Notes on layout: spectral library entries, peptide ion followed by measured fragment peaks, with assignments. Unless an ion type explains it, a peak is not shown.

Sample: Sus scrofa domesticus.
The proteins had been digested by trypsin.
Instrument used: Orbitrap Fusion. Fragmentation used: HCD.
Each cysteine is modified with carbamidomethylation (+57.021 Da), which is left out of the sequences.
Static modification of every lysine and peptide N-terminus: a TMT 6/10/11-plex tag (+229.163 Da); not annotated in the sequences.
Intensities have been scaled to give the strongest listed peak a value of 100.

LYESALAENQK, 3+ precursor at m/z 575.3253
102.055	16	imm. E
136.076	16	imm. Y
230.170	100	tag ion
244.157	5	y2-NH3 2+
315.259	8	a1
343.254	16	b1
376.276	95	y1
487.308	20	y2-NH3
504.334	33	y2
506.317	15	b2
601.350	9	y3-NH3
618.378	36	y3
635.359	21	b3
694.392	4	a4
704.381	28	b4-H2O
722.391	50	b4
729.405	8	y4-H2O
730.395	13	y4-NH3
747.419	17	y4
765.433	19	a5
793.428	91	b5
801.432	7	y5-NH3
818.456	11	y5
878.517	5	a6
906.511	25	b6
977.543	7	b7
P(correct): 99%

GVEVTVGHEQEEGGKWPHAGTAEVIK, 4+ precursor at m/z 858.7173
110.071	87	imm. H
167.092	20	GH-CO internal
195.087	12	GH internal
207.124	8	PH-CO internal
230.170	91	tag ion
235.118	23	PH internal
287.192	8	b1
324.130	10	GHE internal
376.275	86	y1
386.260	15	b2
489.360	47	y2
504.787	35	b8 2+
515.303	35	b3
569.308	56	b9 2+
588.428	30	y3
614.371	31	b4
626.367	21	y10 2+
633.337	37	b10 2+
665.690	17	b15 3+
697.409	18	b5-H2O
697.858	31	b11 2+
715.418	67	b5
717.471	18	y4
727.716	23	b16 3+
728.050	36	b16 3+ isotope
762.381	13	b12 2+
788.508	25	y5
805.751	16	b18 3+
806.089	28	b18 3+ isotope
814.486	40	b6
854.215	26	parent-H2O 4+
854.459	27	y19 3+
871.508	100	b7
889.556	14	y6
946.575	52	y7
948.813	9	b23 3+
949.148	28	b23 3+ isotope
955.055	17	y14 2+
998.031	13	b15 2+
998.531	20	b15 2+ isotope
1008.568	10	b8
1017.612	41	y8
1019.586	9	y15 2+
1020.079	17	y15 2+ isotope
1084.099	15	y16 2+
1091.069	22	b16 2+
1148.127	14	y17 2+
1154.671	13	y9
1212.643	8	y18 2+
1251.723	20	y10
P(correct): 99%

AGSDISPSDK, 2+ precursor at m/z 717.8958
145.060	2	GS internal
230.170	100	tag ion
273.212	13	a1
301.207	13	b1
358.228	8	b2
376.275	64	y1
417.266	6	a3
445.260	8	b3
491.303	5	y2
560.287	78	b4
578.334	3	y3
645.375	5	a5
657.373	3	y4-H2O
673.370	19	b5
675.386	46	y4
708.891	11	parent-H2O 2+
732.406	5	a6
742.395	4	b6-H2O
760.402	32	b6
762.418	24	y5
875.501	25	y6
1059.512	24	b9
1134.581	8	y9
P(correct): 99%

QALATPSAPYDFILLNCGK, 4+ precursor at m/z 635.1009
120.081	31	imm. F
133.043	4	imm. C(cam)
136.076	8	imm. Y
157.097	4	PS-CO internal
167.081	18	PS-H2O internal
173.092	3	AT internal
185.092	5	PS internal
199.180	7	IL-CO internal
227.175	3	IL internal
228.134	5	LN internal
230.170	36	tag ion
233.128	20	PY-CO internal
235.107	4	DF-CO internal
238.118	13	PSA-H2O internal
256.129	5	PSA internal
261.123	11	PY internal
263.102	3	DF internal
275.081	4	NC internal
279.097	3	YD internal
297.168	7	y3 2+
330.234	5	a1
354.189	3	y4 2+
358.228	28	b1
376.150	86	PYD internal
376.185	4	DFI internal
376.276	31	y1
401.271	6	a2
426.166	3	YDF internal
429.266	59	b2
433.297	71	y2
447.187	6	APYD internal
467.272	3	y6 2+
514.355	8	a3
523.219	27	PYDF internal
542.350	76	b3
585.392	5	a4
593.328	53	y3
613.387	100	b4
631.272	16	PSAPYD internal
686.439	9	a5
690.344	25	y4-NH3
696.424	15	b5-H2O
707.370	65	y4
714.434	83	b5
749.387	7	PYDFIL internal
803.428	12	y5-NH3
820.454	32	y5
880.509	7	b7-H2O
898.519	11	b7
916.512	5	y6-NH3
933.538	25	y6
941.562	5	a8
951.545	16	b8-H2O
969.556	23	b8
1046.620	4	y7
P(correct): 99%

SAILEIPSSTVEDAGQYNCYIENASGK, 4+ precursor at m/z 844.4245
101.071	5	imm. Q
102.055	2	imm. E
136.075	13	imm. Y
157.097	5	PS-CO internal
183.113	3	TV-H2O internal
185.092	8	PS internal
186.087	5	GQ internal
201.123	3	TV internal
230.170	18	tag ion
243.134	4	LE internal
275.081	3	NC internal
317.205	3	b1
376.275	18	y1
388.239	7	b2
433.297	23	y2
438.144	8	YNC internal
473.327	5	a3
501.323	21	b3
520.329	49	y3
591.366	18	y4
614.406	23	b4
705.410	14	y5
715.455	6	a5
743.449	100	b5
816.444	7	y6-H2O
817.431	6	y6-NH3
834.452	20	y6
856.533	79	b6
947.534	12	y7
1110.596	4	y8
P(correct): 99%